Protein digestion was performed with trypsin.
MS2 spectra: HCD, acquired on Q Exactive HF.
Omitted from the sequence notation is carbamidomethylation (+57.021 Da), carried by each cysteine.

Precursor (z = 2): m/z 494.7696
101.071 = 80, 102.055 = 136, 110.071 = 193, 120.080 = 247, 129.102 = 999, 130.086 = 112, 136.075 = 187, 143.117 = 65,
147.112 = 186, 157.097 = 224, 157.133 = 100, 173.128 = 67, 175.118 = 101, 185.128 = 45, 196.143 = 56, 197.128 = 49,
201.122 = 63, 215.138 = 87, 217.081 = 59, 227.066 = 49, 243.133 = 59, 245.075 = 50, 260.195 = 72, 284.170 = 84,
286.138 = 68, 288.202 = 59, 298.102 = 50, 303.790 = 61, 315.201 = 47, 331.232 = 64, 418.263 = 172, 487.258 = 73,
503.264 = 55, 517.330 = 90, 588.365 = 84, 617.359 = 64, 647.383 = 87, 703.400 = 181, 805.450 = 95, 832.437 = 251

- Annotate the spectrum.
  y1 = 147.112 | y2 = 260.195 | y3 = 331.232 | y4 = 418.263 | y5 = 517.330 | y6 = 588.365 | y7 = 703.400 | y8 = 832.437 | b2 = 157.097 | b3 = 286.138 | y1-NH3 = 130.086 | a2 = 129.102 | int. AI-CO = 157.133 | int. AI = 185.128 | int. ED-CO = 217.081 | int. ED-H2O = 227.066 | int. ED = 245.075 | imm(E) = 102.055

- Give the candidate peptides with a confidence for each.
  GVEDAVSAIK
How sure: high, 99%